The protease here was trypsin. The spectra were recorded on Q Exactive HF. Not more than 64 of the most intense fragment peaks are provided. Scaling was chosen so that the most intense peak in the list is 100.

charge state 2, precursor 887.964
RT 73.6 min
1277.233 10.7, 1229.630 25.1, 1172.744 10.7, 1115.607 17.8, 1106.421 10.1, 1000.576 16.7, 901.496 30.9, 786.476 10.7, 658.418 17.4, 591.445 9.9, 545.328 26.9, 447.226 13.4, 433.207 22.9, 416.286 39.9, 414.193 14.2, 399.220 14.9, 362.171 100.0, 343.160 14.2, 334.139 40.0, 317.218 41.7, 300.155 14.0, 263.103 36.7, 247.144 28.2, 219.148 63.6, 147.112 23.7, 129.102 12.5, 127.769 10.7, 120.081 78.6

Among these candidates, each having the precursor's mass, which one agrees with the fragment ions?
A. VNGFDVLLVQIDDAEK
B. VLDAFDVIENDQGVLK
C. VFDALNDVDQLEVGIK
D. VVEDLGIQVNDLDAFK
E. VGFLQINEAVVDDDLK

C, VFDALNDVDQLEVGIK.

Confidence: near certain, 99%
Peak annotations: {"147.112": "y1 +K", "317.218": "y3 +GI", "416.286": "y4 +V", "545.328": "y5 +E", "658.418": "y6 +L", "786.476": "y7 +Q", "901.496": "y8 +D", "1000.576": "y9 +V", "1115.607": "y10 +D", "1229.630": "y11 +N", "247.144": "b2 +VF", "362.171": "b3 +D", "433.207": "b4 +A", "129.102": "y1-H2O", "219.148": "a2", "263.103": "internal-FD", "300.155": "internal-DAL", "334.139": "internal-FDA", "343.160": "internal-LND", "447.226": "internal-FDAL", "120.081": "immonium F"}